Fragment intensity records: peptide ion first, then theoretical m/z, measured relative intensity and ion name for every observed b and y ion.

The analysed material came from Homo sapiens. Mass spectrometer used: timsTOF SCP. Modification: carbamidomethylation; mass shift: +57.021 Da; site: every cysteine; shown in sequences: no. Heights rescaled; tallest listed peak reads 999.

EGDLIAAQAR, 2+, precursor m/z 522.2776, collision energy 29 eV
246.156(108) = y2
302.098(219) = b3
374.215(131) = y3
415.182(302) = b4
445.252(302) = y4
516.289(999) = y5
528.266(92) = b5
629.373(559) = y6
742.457(121) = y7
857.484(95) = y8
914.505(103) = y9

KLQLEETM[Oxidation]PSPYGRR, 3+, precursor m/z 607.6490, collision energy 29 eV
370.245(616) = b3
490.243(699) = y8²⁺
612.372(721) = b5
648.358(541) = y5
726.351(992) = y12²⁺
741.414(481) = b6
790.380(999) = y13²⁺
842.462(158) = b7
846.922(714) = y14²⁺

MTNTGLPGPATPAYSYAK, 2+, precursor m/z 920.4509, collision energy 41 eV
381.213(424) = y3
448.186(703) = b4
468.245(290) = y4
505.208(340) = b5
618.292(999) = b6
631.309(558) = y5
715.344(614) = b7
772.366(285) = b8
799.398(246) = y7
900.446(502) = y8
940.456(396) = b10
971.483(659) = y9
1068.536(385) = y10
1125.557(251) = y11
1222.610(352) = y12

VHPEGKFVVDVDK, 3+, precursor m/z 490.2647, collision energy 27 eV
237.135(164) = b2
262.140(287) = y2
337.690(22) = y6²⁺
361.208(222) = y3
398.211(249) = b7²⁺
476.235(164) = y4
575.304(123) = y5
616.830(999) = y11²⁺
648.346(224) = b6
674.372(244) = y6
685.359(191) = y12²⁺
795.415(123) = b7
821.440(92) = y7
1006.557(174) = y9

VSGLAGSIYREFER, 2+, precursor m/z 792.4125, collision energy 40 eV
304.162(739) = y2
428.250(635) = b5
451.230(624) = y3
580.273(999) = y4
685.388(572) = b8
1099.553(354) = y8

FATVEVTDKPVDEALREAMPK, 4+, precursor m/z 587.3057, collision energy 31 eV
244.166(500) = y2
375.206(639) = y3
548.271(461) = b5
629.827(449) = y11²⁺
678.353(455) = y12²⁺
731.387(443) = y6
742.401(177) = y13²⁺
799.914(455) = y14²⁺
850.438(999) = y15²⁺
899.972(449) = y16²⁺
964.493(619) = y17²⁺
991.509(259) = b9
1014.028(455) = y18²⁺
1355.699(335) = y12

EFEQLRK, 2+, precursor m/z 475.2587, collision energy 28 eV
303.214(335) = y2
406.161(295) = b3
416.298(751) = y3
544.357(999) = y4
673.399(865) = y5
803.405(282) = b6
820.468(563) = y6

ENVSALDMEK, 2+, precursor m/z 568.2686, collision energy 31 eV
244.093(302) = b2
276.155(251) = y2
343.161(343) = b3
407.196(153) = y3
430.193(272) = b4
522.223(591) = y4
635.307(452) = y5
706.344(880) = y6
793.376(999) = y7
892.444(598) = y8
1006.487(248) = y9

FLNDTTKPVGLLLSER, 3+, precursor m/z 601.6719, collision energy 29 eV
261.160(478) = b2
304.162(419) = y2
309.184(268) = y5²⁺
375.203(439) = b3
391.194(429) = y3
459.240(463) = b8²⁺
490.230(307) = b4
492.298(575) = y9²⁺
504.278(400) = y4
508.774(560) = b9²⁺
591.277(341) = b5
593.827(458) = b11²⁺
606.869(356) = y11²⁺
617.362(570) = y5
650.369(512) = b12²⁺
657.393(653) = y12²⁺
692.325(288) = b6
714.906(736) = y13²⁺
730.446(249) = y6
771.928(999) = y14²⁺
787.467(395) = y7
820.420(117) = b7
828.470(322) = y15²⁺
886.536(307) = y8
983.588(448) = y9
1016.541(390) = b9
1073.563(185) = b10

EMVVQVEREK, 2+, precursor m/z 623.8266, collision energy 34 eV
261.090(988) = b2
360.159(999) = b3
432.257(348) = y3
459.227(365) = b4
561.299(622) = y4
587.286(274) = b5
660.367(411) = y5
788.426(782) = y6
887.495(725) = y7
986.563(605) = y8
1100.541(531) = b9

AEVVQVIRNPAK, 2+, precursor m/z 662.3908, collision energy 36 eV
300.155(635) = b3
315.203(600) = y3
399.224(560) = b4
429.246(485) = y4
527.282(635) = b5
585.347(999) = y5
626.351(306) = b6
698.431(427) = y6
739.435(473) = b7
797.499(473) = y7
895.536(162) = b8
925.558(768) = y8
1009.579(364) = b9
1024.626(352) = y9
1123.695(300) = y10
1177.669(266) = b11

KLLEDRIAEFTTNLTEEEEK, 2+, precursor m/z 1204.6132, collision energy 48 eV
534.241(927) = y4
599.340(999) = b5
764.331(602) = y6
1068.605(734) = b9
1215.673(782) = b10

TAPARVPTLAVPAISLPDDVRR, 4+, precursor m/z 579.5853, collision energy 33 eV
379.201(316) = y6²⁺
430.288(383) = y3
435.743(316) = y7²⁺
454.272(428) = b9²⁺
479.259(393) = y8²⁺
489.790(201) = b10²⁺
535.801(322) = y9²⁺
539.324(29) = b11²⁺
545.315(322) = y4
571.320(284) = y10²⁺
619.846(999) = y11²⁺
623.369(246) = b13²⁺
669.380(402) = y12²⁺
693.404(313) = b7
704.899(517) = y13²⁺
757.395(195) = y6
794.452(348) = b8
860.491(255) = y16²⁺
907.536(160) = b9
957.511(201) = y8
978.573(223) = b10
1077.641(166) = b11
1141.632(182) = y10